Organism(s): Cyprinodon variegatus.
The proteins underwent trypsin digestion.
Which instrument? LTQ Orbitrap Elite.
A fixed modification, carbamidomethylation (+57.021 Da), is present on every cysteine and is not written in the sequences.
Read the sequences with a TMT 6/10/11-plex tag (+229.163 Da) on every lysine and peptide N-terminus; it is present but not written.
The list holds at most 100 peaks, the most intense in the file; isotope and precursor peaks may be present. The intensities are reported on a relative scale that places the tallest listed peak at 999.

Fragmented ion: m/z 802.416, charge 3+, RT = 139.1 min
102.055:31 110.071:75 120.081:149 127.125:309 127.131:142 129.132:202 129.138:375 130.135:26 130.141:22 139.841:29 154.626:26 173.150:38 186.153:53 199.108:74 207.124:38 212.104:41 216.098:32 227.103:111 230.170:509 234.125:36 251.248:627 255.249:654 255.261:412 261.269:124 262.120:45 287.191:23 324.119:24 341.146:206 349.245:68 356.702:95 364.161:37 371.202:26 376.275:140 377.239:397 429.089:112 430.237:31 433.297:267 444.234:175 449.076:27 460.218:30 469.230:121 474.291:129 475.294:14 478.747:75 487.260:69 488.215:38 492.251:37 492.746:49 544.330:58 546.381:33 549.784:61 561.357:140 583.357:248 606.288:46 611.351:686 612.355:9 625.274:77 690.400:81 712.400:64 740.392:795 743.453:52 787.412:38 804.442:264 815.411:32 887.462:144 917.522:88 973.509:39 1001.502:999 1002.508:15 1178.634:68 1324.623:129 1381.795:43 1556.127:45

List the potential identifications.
FPHEFNPENFLNEQGK, high

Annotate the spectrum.
102.06 imm E | 110.07 imm H | 120.08 imm F | 127.13 reporter ion | 127.13 reporter ion | 129.13 reporter ion | 129.14 reporter ion | 130.14 reporter ion | 130.14 reporter ion | 199.11 internal PE-CO | 212.10 internal NP | 227.10 internal PE | 230.17 cleaved tag | 234.13 internal FN-CO | 262.12 internal FN | 341.15 internal NPE | 349.25 a1+ | 364.16 internal PHE | 376.28 y1+ | 377.24 b1+ | 433.30 y2+ | 444.23 b5++ | 474.29 b2+ | 475.29 b2+ isotope | 488.22 internal EFNP | 492.25 b6-H2O++ | 492.75 b6-NH3++ | 544.33 y3-NH3+ | 549.78 b7++ | 561.36 y3+ | 583.36 a3+ | 611.35 b3+ | 612.36 b3+ isotope | 625.27 internal PHEFN | 690.40 y4+ | 712.40 a4+ | 740.39 b4+ | 787.41 y5-NH3+ | 804.44 y5+ | 887.46 b5+ | 917.52 y6+ | 973.51 a6+ | 1001.50 b6+ | 1002.51 b6+ isotope | 1178.63 y8+ | 1324.62 b9-NH3+